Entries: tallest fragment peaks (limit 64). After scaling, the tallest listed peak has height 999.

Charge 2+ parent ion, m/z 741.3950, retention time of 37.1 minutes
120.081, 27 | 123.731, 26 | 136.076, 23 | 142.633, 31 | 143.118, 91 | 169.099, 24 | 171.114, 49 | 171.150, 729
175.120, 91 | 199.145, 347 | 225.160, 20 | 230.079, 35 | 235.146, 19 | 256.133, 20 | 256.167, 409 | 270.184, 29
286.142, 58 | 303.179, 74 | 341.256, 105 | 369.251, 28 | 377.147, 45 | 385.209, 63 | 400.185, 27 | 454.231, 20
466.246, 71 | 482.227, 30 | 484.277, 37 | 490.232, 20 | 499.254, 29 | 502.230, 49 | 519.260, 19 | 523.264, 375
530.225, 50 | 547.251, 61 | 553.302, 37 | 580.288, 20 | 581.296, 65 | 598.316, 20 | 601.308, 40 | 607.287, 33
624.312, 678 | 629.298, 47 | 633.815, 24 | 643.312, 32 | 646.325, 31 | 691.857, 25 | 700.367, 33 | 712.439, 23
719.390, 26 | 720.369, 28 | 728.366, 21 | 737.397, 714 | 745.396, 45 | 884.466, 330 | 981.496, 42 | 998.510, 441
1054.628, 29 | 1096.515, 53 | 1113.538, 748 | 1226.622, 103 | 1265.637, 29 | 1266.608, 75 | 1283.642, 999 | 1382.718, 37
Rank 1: VVGLDNFLTGYQR [almost certain]
Modifications: none; Chemical formula: C67H104N18O20; Mass error: +5.4 ppm; Explained intensity: 91%; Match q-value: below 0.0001; Protein's organism: Nitratidesulfovibrio vulgaris
Ions assigned: y1 = 175.120 | y2 = 303.179 | y3 = 466.246 | y4 = 523.264 | y5 = 624.312 | y6 = 737.397 | y7 = 884.466 | y8 = 998.510 | y9 = 1113.538 | y10 = 1226.622 | y11 = 1283.642 | y12 = 1382.718 | y12²⁺ = 691.857 | b2 = 199.145 | b3 = 256.167 | b4 = 369.251 | b5 = 484.277 | b6 = 598.316 | b7 = 745.396 | y5-NH3 = 607.287 | y6-H2O = 719.390 | y6-NH3 = 720.369 | y9-NH3 = 1096.515 | y11-H2O = 1265.637 | y11-NH3 = 1266.608 | y11-NH3²⁺ = 633.815 | b6-NH3 = 581.296 | b7-NH3 = 728.366 | a2 = 171.150 | a4 = 341.256 | int(GL-CO) = 143.118 | int(GL) = 171.114 | int(DN) = 230.079 | int(VGL) = 270.184 | int(GLD) = 286.142 | int(DNF) = 377.147 | int(VGLD) = 385.209 | int(GLDN) = 400.185 | int(LDNF) = 490.232 | imm F = 120.081 | imm Y = 136.076

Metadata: Species listed for the study: Nitratidesulfovibrio vulgaris str. Hildenborough and Methanococcus maripaludis S2. Cleavage enzyme: trypsin. For these measurements the instrument was Orbitrap Exploris 480 and fragmentation was done by HCD.